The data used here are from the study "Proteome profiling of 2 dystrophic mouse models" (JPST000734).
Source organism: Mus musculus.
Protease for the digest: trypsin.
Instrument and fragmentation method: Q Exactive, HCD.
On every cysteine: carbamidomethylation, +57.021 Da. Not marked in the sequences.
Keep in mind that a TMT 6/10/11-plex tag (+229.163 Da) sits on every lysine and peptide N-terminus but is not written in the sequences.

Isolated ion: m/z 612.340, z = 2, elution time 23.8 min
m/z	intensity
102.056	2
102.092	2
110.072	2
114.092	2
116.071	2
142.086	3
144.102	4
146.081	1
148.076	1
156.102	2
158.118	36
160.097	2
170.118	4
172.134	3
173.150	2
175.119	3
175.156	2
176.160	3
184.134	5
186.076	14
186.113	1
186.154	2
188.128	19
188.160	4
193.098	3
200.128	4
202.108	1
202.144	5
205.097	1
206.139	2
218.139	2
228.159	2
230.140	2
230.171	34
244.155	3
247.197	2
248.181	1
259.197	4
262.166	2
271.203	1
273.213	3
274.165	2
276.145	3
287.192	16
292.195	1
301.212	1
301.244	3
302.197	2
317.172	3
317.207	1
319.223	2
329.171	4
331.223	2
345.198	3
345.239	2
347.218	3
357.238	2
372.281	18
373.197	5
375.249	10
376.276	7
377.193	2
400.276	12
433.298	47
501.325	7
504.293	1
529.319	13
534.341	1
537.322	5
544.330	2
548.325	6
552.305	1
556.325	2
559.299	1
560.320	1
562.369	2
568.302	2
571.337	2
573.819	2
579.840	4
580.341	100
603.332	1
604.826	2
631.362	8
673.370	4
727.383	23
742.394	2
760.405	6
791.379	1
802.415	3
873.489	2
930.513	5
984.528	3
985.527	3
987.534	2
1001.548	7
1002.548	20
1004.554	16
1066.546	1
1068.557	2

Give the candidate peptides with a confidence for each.
  GIEM[Oxidation]DGK (98%)

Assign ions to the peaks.
precursor-CH4SO++ at 580.341; y2 at 433.298; intact tag at 230.171; b5-CH4SO at 727.383; a2 at 372.281; b1 at 287.192; b3 at 529.319; b2 at 400.276; y4-CH4SO at 631.362; a3 at 501.325; y1 at 376.276; y5-CH4SO at 760.405; y3 at 548.325; a1 at 259.197; y6-CH4SO at 873.489; imm E at 102.056; b5 at 791.379; precursor-H2O++ at 603.332

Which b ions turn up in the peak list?
b1, b2, b3 and b5.